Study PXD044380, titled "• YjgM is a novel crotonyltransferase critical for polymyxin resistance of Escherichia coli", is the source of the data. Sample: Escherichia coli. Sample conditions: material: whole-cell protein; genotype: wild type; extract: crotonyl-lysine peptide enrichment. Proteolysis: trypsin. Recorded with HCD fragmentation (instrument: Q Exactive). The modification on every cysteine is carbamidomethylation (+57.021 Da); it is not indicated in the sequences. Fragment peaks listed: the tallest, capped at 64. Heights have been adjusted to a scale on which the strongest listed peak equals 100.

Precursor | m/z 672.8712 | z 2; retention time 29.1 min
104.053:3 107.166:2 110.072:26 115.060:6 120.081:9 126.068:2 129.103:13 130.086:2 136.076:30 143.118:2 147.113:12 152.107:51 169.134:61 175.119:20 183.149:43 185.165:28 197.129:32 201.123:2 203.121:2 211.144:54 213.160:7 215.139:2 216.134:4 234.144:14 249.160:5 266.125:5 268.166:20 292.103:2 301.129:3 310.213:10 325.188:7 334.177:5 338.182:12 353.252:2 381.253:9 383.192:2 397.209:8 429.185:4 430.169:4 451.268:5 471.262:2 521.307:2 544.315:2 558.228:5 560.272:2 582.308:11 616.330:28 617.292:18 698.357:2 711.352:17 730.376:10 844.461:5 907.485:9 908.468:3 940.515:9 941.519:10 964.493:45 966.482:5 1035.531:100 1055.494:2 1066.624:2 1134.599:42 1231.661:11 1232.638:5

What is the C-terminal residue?
Arginine [R].

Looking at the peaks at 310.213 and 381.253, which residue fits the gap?
Delta = 71.040; match: alanine (A) (residue mass 71.037).

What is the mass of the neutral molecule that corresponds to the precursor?
Applying (m/z − 1.00728) × 2 yields 1343.728 Da.

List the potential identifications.
LPVAGK(+68.03)EMIYR
Estimated probability: 99%

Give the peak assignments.
y8 = 1035.531; int PV-CO = 169.134; b2 = 211.144; y7 = 964.493; a2 = 183.149; y9 = 1134.599; int PV = 197.129; immonium Y = 136.076; y10(2+) = 616.330; int PVA = 268.166; y1 = 175.119; y5 = 711.352; y2 = 338.182; y4 = 582.308; y10 = 1231.661; b3 = 310.213; b4 = 381.253; int AGK(+68.03) = 325.188; y3 = 451.268; immonium M = 104.053; int PVAGK(+68.03) = 521.307; a4 = 353.252; int GK(+68.03)E = 383.192
Looks chimeric with: LVEYHQMTAPLIGYYSK [z=3] - y1 = 147.113; b2 = 213.160; y2 = 234.144; y3 = 397.209; y4 = 560.272; y5 = 617.292; y6 = 730.376; y8 = 940.515